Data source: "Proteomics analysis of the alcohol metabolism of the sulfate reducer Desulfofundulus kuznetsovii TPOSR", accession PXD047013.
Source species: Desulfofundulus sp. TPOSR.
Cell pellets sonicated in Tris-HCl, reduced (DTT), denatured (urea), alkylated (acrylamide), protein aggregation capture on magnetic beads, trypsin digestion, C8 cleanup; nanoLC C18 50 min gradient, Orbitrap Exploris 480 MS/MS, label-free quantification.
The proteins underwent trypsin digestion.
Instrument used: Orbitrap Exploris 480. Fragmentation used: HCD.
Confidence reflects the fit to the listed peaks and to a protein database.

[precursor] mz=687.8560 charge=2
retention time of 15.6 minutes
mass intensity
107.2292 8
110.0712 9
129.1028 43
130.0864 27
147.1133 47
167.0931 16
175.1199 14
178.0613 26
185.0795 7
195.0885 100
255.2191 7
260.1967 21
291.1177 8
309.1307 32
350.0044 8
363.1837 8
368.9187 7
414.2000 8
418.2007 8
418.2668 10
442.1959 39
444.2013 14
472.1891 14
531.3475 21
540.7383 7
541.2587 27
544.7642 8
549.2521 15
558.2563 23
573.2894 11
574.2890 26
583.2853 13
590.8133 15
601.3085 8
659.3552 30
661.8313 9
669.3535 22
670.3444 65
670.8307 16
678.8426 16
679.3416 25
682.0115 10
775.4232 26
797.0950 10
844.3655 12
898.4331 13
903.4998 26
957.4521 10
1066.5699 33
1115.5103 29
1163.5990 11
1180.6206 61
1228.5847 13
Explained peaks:
147.1133  y1
260.1967  y2
418.2668  y4
531.3475  y5
775.4232  y7
903.4998  y8
1066.5699  y9
1180.6206  y10
590.8133  y10(2+)
659.3552  y11(2+)
195.0885  b2
309.1307  b3
472.1891  b4
844.3655  b7
957.4521  b8
1115.5103  b10
558.2563  b10(2+)
1228.5847  b11
129.1028  y1-H2O
130.0864  y1-NH3
1163.5990  y10-NH3
291.1177  b3-H2O
549.2521  b10-H2O(2+)
167.0931  a2
444.2013  a4
678.8426  precursor-H2O(2+)
679.3416  precursor-NH3(2+)
110.0712  imm(H)
Peptide call: GHNYKEDLSAIK
Confidence: firm
Calculated monoisotopic mass: 1373.6939 Da
Explained intensity: 65%
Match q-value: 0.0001
Source protein: Uncharacterized membrane-anchored protein (SAMN02745219_02224, A0A1M6I6V6)
Location: 175-186
Neutral mass: 1373.697 Da